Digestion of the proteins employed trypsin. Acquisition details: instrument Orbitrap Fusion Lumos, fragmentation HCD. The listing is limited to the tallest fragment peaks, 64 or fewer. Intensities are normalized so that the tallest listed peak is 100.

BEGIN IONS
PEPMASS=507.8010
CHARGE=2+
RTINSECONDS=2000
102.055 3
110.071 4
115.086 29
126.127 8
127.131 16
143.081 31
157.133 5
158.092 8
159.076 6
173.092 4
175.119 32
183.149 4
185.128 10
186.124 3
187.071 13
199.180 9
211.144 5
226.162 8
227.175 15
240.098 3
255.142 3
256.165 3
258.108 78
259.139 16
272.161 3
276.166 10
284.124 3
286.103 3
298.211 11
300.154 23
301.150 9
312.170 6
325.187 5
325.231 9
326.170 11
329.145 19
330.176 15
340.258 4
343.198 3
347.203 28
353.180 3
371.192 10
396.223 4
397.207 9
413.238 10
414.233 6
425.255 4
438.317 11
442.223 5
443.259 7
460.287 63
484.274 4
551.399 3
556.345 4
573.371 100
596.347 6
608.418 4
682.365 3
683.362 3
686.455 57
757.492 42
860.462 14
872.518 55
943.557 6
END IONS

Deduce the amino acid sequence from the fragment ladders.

Precursor at m/z 507.8010 and 2+, hence neutral mass 1013.587 Da.

Series: y; read from: C-terminus; start: water plus a proton (19.018):
y1 175.119: +156.101 = R
y2 276.166: +101.047 = T
y3 347.203: +71.037 = A
y4 460.287: +113.084 = L/I
y5 573.371: +113.084 = L/I
y6 686.455: +113.084 = L/I
y7 757.492: +71.037 = A
y8 872.518: +115.026 = D
y9 943.557: +71.039 = A
Last y -> MH+ (whole peptide): 71.04 = A

b series, read from the N-terminus, starting from a proton (1.007):
b2 143.081: +142.074 = possibly A + A
b3 258.108: +115.027 = D
b4 329.145: +71.037 = A

Match: AADALLLATR, calculated mass 1013.587 Da. The mass differences alone cannot distinguish L from I.

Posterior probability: 0.99
Assignments: y1 at 175.119, y2 at 276.166, y3 at 347.203, y4 at 460.287, y5 at 573.371, y6 at 686.455, y7 at 757.492, y8 at 872.518, y9 at 943.557, b2 at 143.081, b3 at 258.108, b4 at 329.145, y1-NH3 at 158.092, y2-NH3 at 259.139, y3-NH3 at 330.176, y4-NH3 at 443.259, y5-NH3 at 556.345, b3-H2O at 240.098, a2 at 115.086, a4 at 301.150, AL-CO internal at 157.133, AD-CO internal at 159.076, AT internal at 173.092, AL internal at 185.128, AD internal at 187.071, LL-CO internal at 199.180, LL internal at 227.175, ALL internal at 298.211, DAL internal at 300.154, LLL internal at 340.258, ADAL internal at 371.192, DALL internal at 413.238